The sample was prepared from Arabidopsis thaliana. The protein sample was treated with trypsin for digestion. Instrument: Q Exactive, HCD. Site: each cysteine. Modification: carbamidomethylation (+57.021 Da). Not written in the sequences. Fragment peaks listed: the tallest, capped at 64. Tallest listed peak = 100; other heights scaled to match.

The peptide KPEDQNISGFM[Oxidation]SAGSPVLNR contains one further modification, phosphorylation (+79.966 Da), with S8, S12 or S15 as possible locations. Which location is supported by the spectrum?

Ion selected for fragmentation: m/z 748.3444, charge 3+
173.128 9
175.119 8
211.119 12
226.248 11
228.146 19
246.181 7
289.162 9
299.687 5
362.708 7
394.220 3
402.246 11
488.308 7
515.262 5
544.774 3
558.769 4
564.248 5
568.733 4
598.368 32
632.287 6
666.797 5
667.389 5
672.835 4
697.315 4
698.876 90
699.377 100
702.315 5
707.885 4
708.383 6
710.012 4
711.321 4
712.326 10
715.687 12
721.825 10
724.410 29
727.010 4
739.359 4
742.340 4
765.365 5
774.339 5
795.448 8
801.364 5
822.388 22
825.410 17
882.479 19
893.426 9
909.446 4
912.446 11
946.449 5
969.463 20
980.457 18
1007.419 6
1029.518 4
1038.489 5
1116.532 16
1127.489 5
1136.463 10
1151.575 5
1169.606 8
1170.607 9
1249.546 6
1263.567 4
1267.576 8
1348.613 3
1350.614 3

Modification site S15, peptide KPEDQNISGFM[Oxidation]SAGS[Phospho]PVLNR. The ions y6 at 765.365, y7 at 822.388 and y8 at 893.426 fit S15 and not S12. Placement on S15 fits y7 at 822.388, b9 at 969.463 and y9 at 980.457; placement on S8 does not.

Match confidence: very strong, 99%
Fragment matches: 175.119 (y1); 289.162 (y2); 402.246 (y3); 598.368 (y5); 299.687 (y5++); 765.365 (y6); 822.388 (y7); 893.426 (y8); 980.457 (y9); 1127.489 (y10); 564.248 (y10++); 712.326 (b6); 825.410 (b7); 912.446 (b8); 969.463 (b9); 1116.532 (b10); 558.769 (b10++); 1263.567 (b11); 632.287 (b11++); 711.321 (b13++); 667.389 (y6-H3PO4); 724.410 (y7-H3PO4); 362.708 (y7-H3PO4++); 795.448 (y8-H3PO4); 882.479 (y9-H3PO4); 1029.518 (y10-H3PO4); 515.262 (y10-H3PO4++); 1267.576 (y12-CH4SO); 666.797 (b12-H2O++); 702.315 (b13-H2O++); 774.339 (b15-H3PO4++); 715.687 (prec-H3PO4+++); 727.010 (prec-CH4SO+++); 742.340 (prec-H2O+++); 697.315 (internal-PEDQNI)